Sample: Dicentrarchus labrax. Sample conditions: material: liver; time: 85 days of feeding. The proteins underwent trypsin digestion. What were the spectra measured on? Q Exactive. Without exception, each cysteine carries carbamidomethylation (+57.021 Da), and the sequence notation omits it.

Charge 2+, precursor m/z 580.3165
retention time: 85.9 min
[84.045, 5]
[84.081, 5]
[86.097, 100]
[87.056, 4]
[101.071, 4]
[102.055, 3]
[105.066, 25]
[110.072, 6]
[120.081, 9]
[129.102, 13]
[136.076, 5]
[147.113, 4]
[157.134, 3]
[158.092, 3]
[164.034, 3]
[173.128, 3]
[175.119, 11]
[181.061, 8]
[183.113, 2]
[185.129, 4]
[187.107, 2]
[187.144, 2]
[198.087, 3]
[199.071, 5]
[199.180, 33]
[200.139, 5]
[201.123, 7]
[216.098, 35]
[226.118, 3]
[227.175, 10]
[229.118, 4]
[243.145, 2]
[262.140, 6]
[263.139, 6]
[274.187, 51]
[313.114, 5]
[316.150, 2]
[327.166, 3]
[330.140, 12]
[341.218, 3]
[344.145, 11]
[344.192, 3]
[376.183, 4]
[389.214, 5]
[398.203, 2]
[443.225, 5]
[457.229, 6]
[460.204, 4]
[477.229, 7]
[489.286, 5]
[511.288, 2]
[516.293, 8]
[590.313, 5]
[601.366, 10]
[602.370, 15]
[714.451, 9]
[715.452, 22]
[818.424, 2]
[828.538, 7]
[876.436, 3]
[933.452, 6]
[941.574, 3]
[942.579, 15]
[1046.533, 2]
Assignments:
84.081: imm K-NH3
86.097: imm L/I
87.056: imm N
199.180: a2
227.175: b2
262.140: y2
344.145: internal LDD
344.192: internal TNK
376.183: y3
457.229: b4
460.204: y4-NH3
477.229: y4
590.313: y5
818.424: y7
933.452: y8
1046.533: y9
What it could be: {"ILDDLLTNKD": 0.99}
PTMs: none | Elemental formula: C50H86N12O19 | Calculated monoisotopic mass: 1158.6132 Da | Matched intensity: 36% | Bond coverage: 8 of 9 | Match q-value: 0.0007 | From protein: N-acylglucosamine 2-epimerase (renbp, A0A8P4G5E5) | Protein's organism: Dicentrarchus labrax | Measured neutral mass: 1158.618 Da | Order not shown by the fragments: K9-D10
Further peaks fit a co-eluting peptide: SQNLLLVDVR (2+, m/z 578.84): y1 175.119, b2 216.098, y2 274.187, b3 330.140, y3 389.214, b4 443.225, y5 601.366, y6 714.451, y8 941.574